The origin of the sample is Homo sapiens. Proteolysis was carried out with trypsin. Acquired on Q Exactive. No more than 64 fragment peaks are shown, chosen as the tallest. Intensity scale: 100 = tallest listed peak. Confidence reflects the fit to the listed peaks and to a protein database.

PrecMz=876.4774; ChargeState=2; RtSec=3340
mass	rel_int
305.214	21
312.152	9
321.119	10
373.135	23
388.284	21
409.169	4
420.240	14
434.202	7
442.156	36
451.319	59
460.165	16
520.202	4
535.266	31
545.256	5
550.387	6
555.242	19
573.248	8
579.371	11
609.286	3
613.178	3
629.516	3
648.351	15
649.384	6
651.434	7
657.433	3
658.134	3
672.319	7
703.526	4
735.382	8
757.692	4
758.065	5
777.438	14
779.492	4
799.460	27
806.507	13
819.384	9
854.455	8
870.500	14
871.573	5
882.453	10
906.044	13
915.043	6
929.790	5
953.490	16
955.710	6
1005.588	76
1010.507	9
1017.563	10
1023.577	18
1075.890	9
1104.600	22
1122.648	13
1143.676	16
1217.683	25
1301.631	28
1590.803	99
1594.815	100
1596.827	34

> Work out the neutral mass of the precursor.
Applying (m/z − 1.00728) × 2 yields 1750.940 Da.

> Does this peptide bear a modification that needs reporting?
Reportable modification: yes; a TMTpro tag on the N-terminus and a TMTpro tag on K10.

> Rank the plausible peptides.
1. [TMTpro]-DDLSFAGYQK[TMTpro] (99%)

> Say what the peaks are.
305.214 -> cleaved tag; 420.240 -> b1; 451.319 -> y1; 535.266 -> b2; 579.371 -> y2; 648.351 -> b3; 735.382 -> b4; 799.460 -> y4; 854.455 -> a5; 870.500 -> y5; 882.453 -> b5; 953.490 -> b6; 1010.507 -> b7; 1017.563 -> y6; 1104.600 -> y7; 1217.683 -> y8; 1301.631 -> b9

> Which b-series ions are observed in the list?
b1, b2, b3, b4, b5, b6, b7 and b9.

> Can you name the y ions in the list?
y1, y2, y4, y5, y6, y7 and y8.